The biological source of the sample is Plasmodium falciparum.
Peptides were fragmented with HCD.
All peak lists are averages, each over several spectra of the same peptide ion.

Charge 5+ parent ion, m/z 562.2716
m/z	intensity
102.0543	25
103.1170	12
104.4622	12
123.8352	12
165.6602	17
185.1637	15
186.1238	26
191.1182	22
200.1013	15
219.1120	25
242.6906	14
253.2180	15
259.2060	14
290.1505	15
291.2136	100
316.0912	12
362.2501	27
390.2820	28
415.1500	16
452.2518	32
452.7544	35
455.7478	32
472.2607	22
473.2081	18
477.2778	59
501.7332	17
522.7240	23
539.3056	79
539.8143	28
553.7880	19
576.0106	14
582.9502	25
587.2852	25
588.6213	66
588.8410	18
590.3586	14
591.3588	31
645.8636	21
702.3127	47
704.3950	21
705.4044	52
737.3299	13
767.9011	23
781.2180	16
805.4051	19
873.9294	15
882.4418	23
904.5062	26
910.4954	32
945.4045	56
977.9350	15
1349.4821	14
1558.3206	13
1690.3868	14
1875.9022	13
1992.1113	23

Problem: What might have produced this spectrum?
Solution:
1) [iTRAQ4plex]-NVNDDENVNDDENVK[iTRAQ4plex]GDENVK[iTRAQ4plex] - 0.99

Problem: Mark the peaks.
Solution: 102.0543 (imm. E), 291.2136 (y1), 390.2820 (y2), 472.2607 (b3), 539.3056 (y7++), 539.8143 (y7++ iso1), 587.2852 (b4), 588.6213 (y13+++), 588.8410 (y8++), 645.8636 (y9++), 702.3127 (b5), 767.9011 (y11++), 805.4051 (y6), 873.9294 (y13-NH3++), 882.4418 (y13++), 945.4045 (b7)

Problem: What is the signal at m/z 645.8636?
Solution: m/z 645.8636 is due to y9++, that is, the last 9 residues (NVKGDENVK), charge 2+.